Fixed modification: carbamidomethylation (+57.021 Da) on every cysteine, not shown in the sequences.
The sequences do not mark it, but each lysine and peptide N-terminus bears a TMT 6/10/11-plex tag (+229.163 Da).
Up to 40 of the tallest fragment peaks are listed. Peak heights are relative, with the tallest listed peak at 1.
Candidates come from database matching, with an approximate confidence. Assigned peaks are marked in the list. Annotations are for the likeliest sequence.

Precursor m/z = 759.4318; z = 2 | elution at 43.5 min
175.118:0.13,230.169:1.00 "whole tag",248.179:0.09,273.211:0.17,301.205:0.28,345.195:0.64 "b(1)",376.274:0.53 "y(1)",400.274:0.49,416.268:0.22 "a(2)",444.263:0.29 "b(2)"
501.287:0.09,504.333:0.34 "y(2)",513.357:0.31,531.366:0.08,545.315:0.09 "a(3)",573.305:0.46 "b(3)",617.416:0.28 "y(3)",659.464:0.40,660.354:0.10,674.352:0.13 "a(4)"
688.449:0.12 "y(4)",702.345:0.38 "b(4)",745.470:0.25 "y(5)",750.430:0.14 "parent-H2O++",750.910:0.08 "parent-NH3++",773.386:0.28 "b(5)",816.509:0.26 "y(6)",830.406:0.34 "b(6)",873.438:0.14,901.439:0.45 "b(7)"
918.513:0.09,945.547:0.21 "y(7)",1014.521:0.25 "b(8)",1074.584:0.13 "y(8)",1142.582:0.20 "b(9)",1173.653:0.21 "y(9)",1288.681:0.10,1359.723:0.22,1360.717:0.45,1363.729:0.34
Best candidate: DVEEAGALQK
Match confidence: 0.99
Modifications: only the fixed ones
Elemental formula: C60[13C]8H114N14[15N]2O22
Calculated mass: 1516.8503 Da
Intensity explained: 68%
Bond coverage: 9 of 9
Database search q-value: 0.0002
Observed mass: 1516.849 Da

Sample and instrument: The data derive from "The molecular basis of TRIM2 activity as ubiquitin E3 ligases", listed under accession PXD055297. The study's record names Homo sapiens and Mus musculus. Recorded for this sample: method: TMT isobaric labelling, high pH reversed-phase fractionation, nanoLC-MS/MS DDA; fraction: fraction 7. Digestion protease: trypsin. Fragmentation by HCD.